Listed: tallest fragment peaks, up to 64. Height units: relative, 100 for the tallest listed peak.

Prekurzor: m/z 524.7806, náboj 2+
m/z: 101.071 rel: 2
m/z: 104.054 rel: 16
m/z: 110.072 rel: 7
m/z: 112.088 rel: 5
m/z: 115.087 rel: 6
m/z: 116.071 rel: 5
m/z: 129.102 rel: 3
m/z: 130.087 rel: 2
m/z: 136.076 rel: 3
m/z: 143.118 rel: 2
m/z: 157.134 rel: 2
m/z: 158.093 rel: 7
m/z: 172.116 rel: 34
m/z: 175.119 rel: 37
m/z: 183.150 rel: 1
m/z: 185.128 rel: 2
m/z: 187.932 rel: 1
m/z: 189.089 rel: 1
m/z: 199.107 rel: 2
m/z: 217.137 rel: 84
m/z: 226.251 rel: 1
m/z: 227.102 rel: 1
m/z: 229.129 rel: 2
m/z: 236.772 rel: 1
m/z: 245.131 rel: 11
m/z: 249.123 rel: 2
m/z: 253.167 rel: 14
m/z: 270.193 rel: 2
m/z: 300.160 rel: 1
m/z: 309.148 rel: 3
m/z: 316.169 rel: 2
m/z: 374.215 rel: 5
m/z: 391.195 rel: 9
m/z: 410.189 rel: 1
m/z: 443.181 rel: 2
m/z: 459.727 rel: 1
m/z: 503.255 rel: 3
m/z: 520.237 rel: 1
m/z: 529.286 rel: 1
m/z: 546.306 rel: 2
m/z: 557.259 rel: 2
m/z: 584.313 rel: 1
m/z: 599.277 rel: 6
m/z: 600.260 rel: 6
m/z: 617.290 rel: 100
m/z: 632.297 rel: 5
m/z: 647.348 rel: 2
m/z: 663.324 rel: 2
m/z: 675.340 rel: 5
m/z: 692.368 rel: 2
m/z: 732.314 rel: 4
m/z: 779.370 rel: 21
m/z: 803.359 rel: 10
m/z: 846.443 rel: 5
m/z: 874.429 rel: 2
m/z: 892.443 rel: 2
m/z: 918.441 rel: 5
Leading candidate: LRFEEQAR (very high, 99%)
Formula: C45H73N15O14
Calculated monoisotopic mass: 1047.5461 Da
Error: +0.5 ppm
Share of listed intensity explained: 27%
Backbone bonds with an ion: 5 of 7
Species: Neurospora crassa
Explained peaks:
| m/z | ion |
|---|---|
| 101.071 | immonium Q |
| 112.088 | immonium R-NH3 |
| 158.093 | y1-NH3 |
| 175.119 | y1 |
| 229.129 | y2-NH3 |
| 253.167 | b2-NH3 |
| 270.193 | b2 |
| 374.215 | y3 |
| 459.727 | y7-NH3²⁺ |
| 503.255 | y4 |
| 529.286 | b4-NH3 |
| 546.306 | b4 |
| 632.297 | y5 |
| 647.348 | a5 |
| 675.340 | b5 |
| 779.370 | y6 |
| 846.443 | a7 |
| 874.429 | b7 |
| 918.441 | y7-NH3 |

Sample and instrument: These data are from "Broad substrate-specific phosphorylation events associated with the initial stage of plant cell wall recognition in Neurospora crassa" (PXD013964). Sampled organism(s): Neurospora crassa. The sample: strain: FGSC 2489; genotype: wild type; medium: Vogel's salts, pre-grown on 2% sucrose; treatment: D-galacturonic acid + L-rhamnose; dose: 1 mM each; time: 2 minute. Peptides were generated by digestion with trypsin. Recorded on Q Exactive.